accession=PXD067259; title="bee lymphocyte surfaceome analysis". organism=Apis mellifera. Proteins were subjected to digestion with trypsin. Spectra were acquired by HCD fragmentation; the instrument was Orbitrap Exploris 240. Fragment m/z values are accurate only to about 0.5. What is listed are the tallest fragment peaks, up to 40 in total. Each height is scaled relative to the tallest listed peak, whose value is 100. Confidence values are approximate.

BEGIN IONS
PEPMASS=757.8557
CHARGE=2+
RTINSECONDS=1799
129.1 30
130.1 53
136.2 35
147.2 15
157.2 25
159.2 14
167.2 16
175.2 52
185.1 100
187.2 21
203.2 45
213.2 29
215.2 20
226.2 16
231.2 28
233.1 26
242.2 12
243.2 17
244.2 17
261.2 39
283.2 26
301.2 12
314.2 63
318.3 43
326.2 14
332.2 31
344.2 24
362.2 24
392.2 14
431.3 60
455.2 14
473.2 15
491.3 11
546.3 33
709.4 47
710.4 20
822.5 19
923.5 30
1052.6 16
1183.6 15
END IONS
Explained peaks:
- 129.1: y_1-H2O+
- 130.1: y_1-NH3+
- 136.2: Y immonium
- 147.2: y_1+
- 175.2: a_2+
- 185.1: b_2-H2O+
- 203.2: b_2+
- 243.2: y_2-H2O+
- 244.2: y_2-NH3+
- 261.2: y_2+
- 301.2: y_3-NH3+
- 314.2: b_3-H2O+
- 318.3: y_3+
- 332.2: b_3+
- 431.3: y_4+
- 546.3: y_5+
- 709.4: y_6+
- 710.4: y_6+ M+1
- 822.5: y_7+
- 923.5: y_8+
- 1052.6: y_9+
- 1183.6: y_10+
Candidate peptides:
* TTEMETIYDLGNK 99%
Mods: none
Formula: C64H103N15O25S
Mass error: -0.1 ppm
Bonds covered: 11 of 12
Species: Apis mellifera
Stretches of unproven order: none